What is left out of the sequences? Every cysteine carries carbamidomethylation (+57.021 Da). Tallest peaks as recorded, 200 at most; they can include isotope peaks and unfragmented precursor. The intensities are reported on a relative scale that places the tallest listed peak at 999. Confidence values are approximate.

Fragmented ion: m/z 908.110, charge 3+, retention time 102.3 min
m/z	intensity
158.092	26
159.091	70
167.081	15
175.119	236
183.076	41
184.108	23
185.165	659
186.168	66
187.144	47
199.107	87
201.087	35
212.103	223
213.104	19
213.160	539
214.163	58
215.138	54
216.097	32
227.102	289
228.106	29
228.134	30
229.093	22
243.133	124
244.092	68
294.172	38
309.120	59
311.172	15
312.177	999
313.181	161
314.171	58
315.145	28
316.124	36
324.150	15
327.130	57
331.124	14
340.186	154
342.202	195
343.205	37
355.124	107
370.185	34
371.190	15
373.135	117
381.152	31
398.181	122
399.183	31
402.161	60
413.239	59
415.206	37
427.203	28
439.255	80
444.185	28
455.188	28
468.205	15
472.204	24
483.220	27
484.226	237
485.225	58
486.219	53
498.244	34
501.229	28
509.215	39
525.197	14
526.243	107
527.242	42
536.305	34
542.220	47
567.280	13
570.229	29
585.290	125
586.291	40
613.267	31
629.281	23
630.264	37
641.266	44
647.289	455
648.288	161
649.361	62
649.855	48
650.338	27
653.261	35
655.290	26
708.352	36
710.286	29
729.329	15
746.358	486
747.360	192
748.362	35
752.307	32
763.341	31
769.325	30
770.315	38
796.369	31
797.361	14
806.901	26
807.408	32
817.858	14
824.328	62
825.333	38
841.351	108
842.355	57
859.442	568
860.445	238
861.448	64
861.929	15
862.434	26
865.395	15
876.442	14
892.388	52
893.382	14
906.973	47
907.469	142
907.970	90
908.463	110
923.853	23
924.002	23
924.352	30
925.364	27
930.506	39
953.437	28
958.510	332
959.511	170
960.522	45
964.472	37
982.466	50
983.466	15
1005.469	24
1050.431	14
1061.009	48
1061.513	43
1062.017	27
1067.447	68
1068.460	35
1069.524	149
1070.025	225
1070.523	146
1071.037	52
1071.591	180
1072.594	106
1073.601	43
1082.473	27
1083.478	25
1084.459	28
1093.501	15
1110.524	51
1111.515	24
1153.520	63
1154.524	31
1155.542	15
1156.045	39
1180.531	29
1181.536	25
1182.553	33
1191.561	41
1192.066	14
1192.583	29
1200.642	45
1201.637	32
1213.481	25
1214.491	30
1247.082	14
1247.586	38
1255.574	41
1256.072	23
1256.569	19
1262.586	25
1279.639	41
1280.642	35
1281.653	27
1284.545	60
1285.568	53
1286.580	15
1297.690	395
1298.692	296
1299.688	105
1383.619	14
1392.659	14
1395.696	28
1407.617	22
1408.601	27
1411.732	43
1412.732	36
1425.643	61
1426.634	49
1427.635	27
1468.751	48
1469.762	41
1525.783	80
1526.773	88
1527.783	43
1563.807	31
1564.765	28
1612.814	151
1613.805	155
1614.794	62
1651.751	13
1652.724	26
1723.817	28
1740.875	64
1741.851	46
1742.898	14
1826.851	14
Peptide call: VLEAGDPNWQSGGNPELVIVYGDHR
Posterior probability: 0.99
Chemical formula: C120H180N34O39 | Monoisotopic mass: 2721.3147 Da | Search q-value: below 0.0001 | From protein: Transcriptional regulator MraZ (mraZ, Q5LU80) | Protein positions: 28-52 | Measured neutral mass: 2721.308 Da | Residues the ladder does not order: V1-L2, G5-D6, P7-W9
Assignments: 175.119 = y1 +R | 312.177 = y2 +H | 427.203 = y3 +D | 484.226 = y4 +G | 647.289 = y5 +Y | 324.150 = y5(2+) | 746.358 = y6 +V | 859.442 = y7 +I | 958.510 = y8 +V | 1071.591 = y9 +L | 536.305 = y9(2+) | 1200.642 = y10 +E | 1297.690 = y11 +P | 1411.732 = y12 +N | 1468.751 = y13 +G | 1525.783 = y14 +G | 1612.814 = y15 +S | 806.901 = y15(2+) | 1740.875 = y16 +Q | 1069.524 = y19(2+) +PNW | 1255.574 = y23(2+) | 213.160 = b2 +VL | 342.202 = b3 +E | 413.239 = b4 +A | 585.290 = b6 +GD | 982.466 = b9 +PNW | 1110.524 = b10 +Q | 1425.643 = b14 | 1651.751 = b16 +PE | 158.092 = y1-NH3 | 629.281 = y5-H2O | 630.264 = y5-NH3 | 315.145 = y5-H2O(2+) | 729.329 = y6-NH3 | 861.929 = y16-H2O(2+) | 862.434 = y16-NH3(2+) | 1061.009 = y19-NH3(2+) | 1182.553 = y22-NH3(2+) | 1247.082 = y23-NH3(2+) | 567.280 = b6-H2O | 1093.501 = b10-NH3 | 1180.531 = b11-NH3 | 1407.617 = b14-H2O | 1408.601 = b14-NH3 | 185.165 = a2 | 183.076 = int. EA-H2O | 184.108 = int. PN-CO | 199.107 = int. PE-CO | 201.087 = int. EA | 212.103 = int. PN | 215.138 = int. LE-CO | 216.097 = int. QS | 227.102 = int. PE | 229.093 = int. GGN | 243.133 = int. LE | 244.092 = int. AGD | 314.171 = int. LEA | 316.124 = int. SGGN | 327.130 = int. DPN | 340.186 = int. PEL | 371.190 = int. LEAG | 373.135 = int. EAGD | 398.181 = int. PNW | 439.255 = int. PELV | 526.243 = int. PNWQ | 159.091 = W immonium | 186.168 = a2 13C | 213.104 = int. PN 13C | 214.163 = b2 13C | 228.106 = int. PE 13C | 313.181 = y2 13C | 343.205 = b3 13C | 399.183 = int. PNW 13C | 485.225 = y4 13C | 527.242 = int. PNWQ 13C | 586.291 = b6 13C | 648.288 = y5 13C | 747.360 = y6 13C | 748.362 = y6 13C2 | 807.408 = y15(2+) 13C | 860.445 = y7 13C | 861.448 = y7 13C2 | 959.511 = y8 13C | 960.522 = y8 13C2 | 983.466 = b9 13C | 1061.513 = y19-NH3(2+) 13C | 1062.017 = y19-NH3(2+) 13C2 | 1070.025 = y19(2+) 13C | 1070.523 = y19(2+) 13C2 | 1072.594 = y9 13C | 1073.601 = y9 13C2 | 1181.536 = b11-NH3 13C | 1201.637 = y10 13C | 1247.586 = y23-NH3(2+) 13C | 1256.072 = y23(2+) 13C | 1256.569 = y23(2+) 13C2 | 1298.692 = y11 13C | 1299.688 = y11 13C2 | 1412.732 = y12 13C | 1426.634 = b14 13C | 1427.635 = b14 13C2 | 1469.762 = y13 13C | 1526.773 = y14 13C | 1527.783 = y14 13C2 | 1613.805 = y15 13C | 1614.794 = y15 13C2

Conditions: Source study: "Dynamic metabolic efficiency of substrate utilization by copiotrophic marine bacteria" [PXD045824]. Species listed for the study: Alteromonas macleodii and Ruegeria pomeroyi DSS-3. Two copiotrophic marine bacteria, Ruegeria pomeroyi DSS-3 and Alteromonas macleodii MIT1002, were grown in batch culture on glucose, acetate, or both at equal carbon equivalents. Growth, uptake, respiration and gene and protein expression were followed through the growth cycle to understand determinants of bacterial growth and carbon use efficiency. Proteomes of biological triplicates were measured by label-free LC-MS/MS. Recorded for this sample: strain: DSS-3; material: cells; medium: acetate. Proteins were proteolysed with trypsin. Analysis was carried out on Orbitrap Fusion.